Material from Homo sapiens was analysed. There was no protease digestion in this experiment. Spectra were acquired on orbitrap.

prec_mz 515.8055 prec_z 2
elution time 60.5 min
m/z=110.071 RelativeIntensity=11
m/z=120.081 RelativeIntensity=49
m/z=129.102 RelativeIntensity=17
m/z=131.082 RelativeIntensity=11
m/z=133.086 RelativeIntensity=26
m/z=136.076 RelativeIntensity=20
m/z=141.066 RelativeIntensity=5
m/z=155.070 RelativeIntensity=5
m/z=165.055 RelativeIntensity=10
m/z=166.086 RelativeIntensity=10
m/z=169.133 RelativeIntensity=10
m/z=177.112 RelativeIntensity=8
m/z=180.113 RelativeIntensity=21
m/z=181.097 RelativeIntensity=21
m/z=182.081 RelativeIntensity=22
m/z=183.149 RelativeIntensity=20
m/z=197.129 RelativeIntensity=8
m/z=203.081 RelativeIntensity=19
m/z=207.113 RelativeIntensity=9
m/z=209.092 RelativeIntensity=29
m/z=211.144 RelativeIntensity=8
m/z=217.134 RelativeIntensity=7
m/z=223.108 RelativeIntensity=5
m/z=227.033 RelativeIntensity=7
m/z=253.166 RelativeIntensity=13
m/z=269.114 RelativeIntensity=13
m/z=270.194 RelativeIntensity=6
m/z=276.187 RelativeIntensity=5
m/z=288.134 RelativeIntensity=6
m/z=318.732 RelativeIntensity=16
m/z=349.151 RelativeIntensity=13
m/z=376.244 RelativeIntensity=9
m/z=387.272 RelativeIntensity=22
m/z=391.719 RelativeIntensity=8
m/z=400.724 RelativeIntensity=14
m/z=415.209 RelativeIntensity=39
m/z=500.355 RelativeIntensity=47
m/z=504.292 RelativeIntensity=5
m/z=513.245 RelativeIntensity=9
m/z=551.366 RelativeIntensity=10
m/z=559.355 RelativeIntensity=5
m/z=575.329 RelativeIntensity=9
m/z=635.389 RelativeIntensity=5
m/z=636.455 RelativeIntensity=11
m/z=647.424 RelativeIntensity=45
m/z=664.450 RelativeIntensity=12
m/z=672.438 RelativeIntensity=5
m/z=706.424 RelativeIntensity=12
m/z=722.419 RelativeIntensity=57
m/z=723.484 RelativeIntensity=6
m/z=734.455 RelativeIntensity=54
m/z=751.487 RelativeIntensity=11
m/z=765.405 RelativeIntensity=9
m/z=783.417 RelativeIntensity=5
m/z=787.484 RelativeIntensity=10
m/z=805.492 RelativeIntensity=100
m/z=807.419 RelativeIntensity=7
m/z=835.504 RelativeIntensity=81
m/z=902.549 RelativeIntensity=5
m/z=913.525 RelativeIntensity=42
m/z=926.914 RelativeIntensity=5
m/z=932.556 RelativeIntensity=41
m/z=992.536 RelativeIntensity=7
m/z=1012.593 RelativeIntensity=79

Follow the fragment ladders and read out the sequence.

The 2+ precursor at m/z 515.8055 corresponds to a neutral mass of 1029.596 Da.

y-ion ladder, read starting at the C-terminus, from H2O plus a proton (19.018):
y ion 387.272: +368.254 = an unresolved gap
y ion 500.355: +113.083 = L/I
y ion 647.424: +147.069 = F
y ion 734.455: +87.031 = S
y ion 805.492: +71.037 = A
y ion 902.549: +97.057 = P
Remainder from the last y ion to MH+: 128.05 = Q

Reading, N- to C-terminus: QPASFL(368.254 Da) (unresolved stretches are given as masses). L is written for L/I.

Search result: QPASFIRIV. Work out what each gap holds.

RIV accounts for the 368.254 gap (calc. 368.254).
Whole peptide: calculated 1029.597 Da, measured 1029.596.

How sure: near certain, 99%
Matched peaks:
  805.492 y(7)
  734.455 y(6)
  120.081 imm(F)
  500.355 y(4)
  647.424 y(5)
  913.525 b(8)
  209.092 b(2)-17
  387.272 y(3)
  400.724 b(7)^2
  787.484 y(7)-18
  513.245 b(5)-18
  391.719 b(7)-18^2
  783.417 b(7)-17
  902.549 y(8)
  504.292 internal SFIR